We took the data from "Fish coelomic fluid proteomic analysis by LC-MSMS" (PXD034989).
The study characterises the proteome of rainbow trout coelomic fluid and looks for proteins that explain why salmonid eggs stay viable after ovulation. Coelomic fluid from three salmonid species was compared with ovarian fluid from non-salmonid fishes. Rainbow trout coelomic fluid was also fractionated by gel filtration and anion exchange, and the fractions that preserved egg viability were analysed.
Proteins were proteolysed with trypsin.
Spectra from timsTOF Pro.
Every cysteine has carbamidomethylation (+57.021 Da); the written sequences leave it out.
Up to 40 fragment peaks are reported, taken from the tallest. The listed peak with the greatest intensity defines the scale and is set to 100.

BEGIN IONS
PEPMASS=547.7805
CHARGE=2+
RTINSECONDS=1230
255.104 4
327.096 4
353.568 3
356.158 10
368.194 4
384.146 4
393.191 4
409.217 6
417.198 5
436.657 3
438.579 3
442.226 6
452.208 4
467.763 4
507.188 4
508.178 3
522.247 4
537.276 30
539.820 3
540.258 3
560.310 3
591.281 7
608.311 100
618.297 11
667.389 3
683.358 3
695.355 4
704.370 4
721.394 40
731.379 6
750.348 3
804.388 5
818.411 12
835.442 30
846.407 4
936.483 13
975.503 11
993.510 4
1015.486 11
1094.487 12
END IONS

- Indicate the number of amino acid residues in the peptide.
  It contains 10 residues.

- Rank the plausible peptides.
  TGTNIAQAYR
Reliability: 99%

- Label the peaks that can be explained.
  608.311,y5
721.394,y6
537.276,y4
835.442,y7
936.483,y8
818.411,y7-NH3
975.503,y9-H2O
356.158,b4-H2O
591.281,y5-NH3
409.217,y3
704.370,y6-NH3
993.510,y9